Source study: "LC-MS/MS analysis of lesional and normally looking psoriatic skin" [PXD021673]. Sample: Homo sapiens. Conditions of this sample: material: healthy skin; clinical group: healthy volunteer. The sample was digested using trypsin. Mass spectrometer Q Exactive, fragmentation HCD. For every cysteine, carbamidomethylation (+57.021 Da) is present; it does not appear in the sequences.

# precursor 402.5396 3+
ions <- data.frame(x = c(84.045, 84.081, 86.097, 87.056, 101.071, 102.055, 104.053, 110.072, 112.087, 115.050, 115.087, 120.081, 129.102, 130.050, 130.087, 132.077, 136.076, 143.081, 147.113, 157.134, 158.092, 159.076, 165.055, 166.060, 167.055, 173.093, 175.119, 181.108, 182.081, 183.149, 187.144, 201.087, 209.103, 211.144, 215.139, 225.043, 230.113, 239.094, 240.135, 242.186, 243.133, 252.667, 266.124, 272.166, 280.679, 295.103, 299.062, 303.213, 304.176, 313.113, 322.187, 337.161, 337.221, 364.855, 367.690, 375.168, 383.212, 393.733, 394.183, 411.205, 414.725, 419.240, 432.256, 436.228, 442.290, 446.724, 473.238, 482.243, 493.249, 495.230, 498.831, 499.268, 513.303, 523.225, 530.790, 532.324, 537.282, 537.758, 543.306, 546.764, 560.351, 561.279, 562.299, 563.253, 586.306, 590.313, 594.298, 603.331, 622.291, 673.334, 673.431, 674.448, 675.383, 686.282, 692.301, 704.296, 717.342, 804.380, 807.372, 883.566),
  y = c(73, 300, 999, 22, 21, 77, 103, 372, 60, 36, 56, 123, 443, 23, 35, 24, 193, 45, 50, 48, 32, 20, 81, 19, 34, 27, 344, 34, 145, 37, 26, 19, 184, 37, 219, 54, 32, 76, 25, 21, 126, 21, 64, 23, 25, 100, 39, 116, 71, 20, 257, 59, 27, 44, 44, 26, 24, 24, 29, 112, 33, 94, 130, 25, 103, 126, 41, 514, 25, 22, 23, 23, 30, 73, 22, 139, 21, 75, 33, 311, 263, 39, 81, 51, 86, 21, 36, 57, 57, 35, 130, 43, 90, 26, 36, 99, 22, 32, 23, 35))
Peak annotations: 175.12 [y1 +R] | 603.33 [y6] | 367.69 [y7^2+ +M] | 411.21 [y8^2+ +S] | 446.72 [y9^2+ +A] | 482.24 [y10^2+ +A] | 546.76 [y11^2+ +E] | 243.13 [b2 +IE] | 158.09 [y1-17] | 499.27 [y5-17] | 586.31 [y6-17] | 717.34 [y7-17] | 804.38 [y8-17] | 473.24 [y10-18^2+] | 537.76 [y11-18^2+] | 215.14 [a2] | 230.11 [internal-AAS] | 84.05 [immonium E-18] | 86.10 [immonium L/I] | 102.06 [immonium E] | 104.05 [immonium M] | 112.09 [immonium R-17]
Assignment: IEAASMSGAGRR
Match confidence: 99%
Theoretical neutral mass: 1204.5983 Da
Error: -1.1 ppm
Intensity explained: 39%
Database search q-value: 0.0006
Protein match: Prolow-density lipoprotein receptor-related protein 1 (LRP1, Q07954)
Protein positions: 1413-1424
Measured neutral mass: 1204.597 Da
Order taken from the database: S7-R11